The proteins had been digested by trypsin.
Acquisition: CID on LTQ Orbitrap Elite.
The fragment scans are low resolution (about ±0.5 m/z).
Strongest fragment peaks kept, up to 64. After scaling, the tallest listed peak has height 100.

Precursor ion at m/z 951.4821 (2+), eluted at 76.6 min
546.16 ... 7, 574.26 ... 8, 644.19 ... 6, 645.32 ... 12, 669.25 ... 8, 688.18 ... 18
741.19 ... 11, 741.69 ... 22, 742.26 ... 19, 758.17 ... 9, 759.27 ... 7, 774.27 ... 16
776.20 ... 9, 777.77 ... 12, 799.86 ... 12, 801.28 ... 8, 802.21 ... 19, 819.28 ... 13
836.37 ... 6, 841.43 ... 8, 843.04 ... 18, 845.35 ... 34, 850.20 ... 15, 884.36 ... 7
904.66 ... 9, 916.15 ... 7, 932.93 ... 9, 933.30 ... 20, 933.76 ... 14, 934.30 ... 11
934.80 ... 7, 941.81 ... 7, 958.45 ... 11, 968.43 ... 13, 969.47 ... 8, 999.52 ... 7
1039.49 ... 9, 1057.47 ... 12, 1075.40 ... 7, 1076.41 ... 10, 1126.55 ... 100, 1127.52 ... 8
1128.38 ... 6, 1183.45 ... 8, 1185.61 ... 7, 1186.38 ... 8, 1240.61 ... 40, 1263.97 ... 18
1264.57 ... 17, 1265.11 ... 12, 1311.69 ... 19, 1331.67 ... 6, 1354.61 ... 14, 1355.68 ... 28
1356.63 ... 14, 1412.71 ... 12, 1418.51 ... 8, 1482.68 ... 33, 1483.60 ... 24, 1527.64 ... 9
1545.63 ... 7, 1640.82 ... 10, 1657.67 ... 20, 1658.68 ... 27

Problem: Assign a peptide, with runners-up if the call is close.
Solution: AMTWTANPALAEAQASIR
ID confidence: confident
Other possibilities: none in contention

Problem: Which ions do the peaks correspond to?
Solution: 574.26: y5 | 644.19: b6-H2O | 645.32: y6 | 758.17: b7-H2O | 774.27: y7 | 776.20: b7 | 799.86: y15^2 | 841.43: y16-H2O^2 | 845.35: y8 | 916.15: y17^2 | 958.45: y9 | 1039.49: b10-H2O | 1057.47: b10 | 1126.55: y11 | 1127.52: y11 13C | 1240.61: y12 | 1311.69: y13 | 1412.71: y14 | 1527.64: b15

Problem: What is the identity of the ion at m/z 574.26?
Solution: The signal at m/z 574.26 is annotated y5: the last 5 residues (QASIR), charge 1+.

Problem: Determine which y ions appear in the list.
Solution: y5, y6, y7, y8, y9, y11, y12, y13, y14, y15 and y17.

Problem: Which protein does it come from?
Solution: MFS transporter (A4U53_27080, A0A179BJI0, Rhizobium leguminosarum), residues 335 to 352; number of other genes with the same peptide: 16.

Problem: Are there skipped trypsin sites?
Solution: None.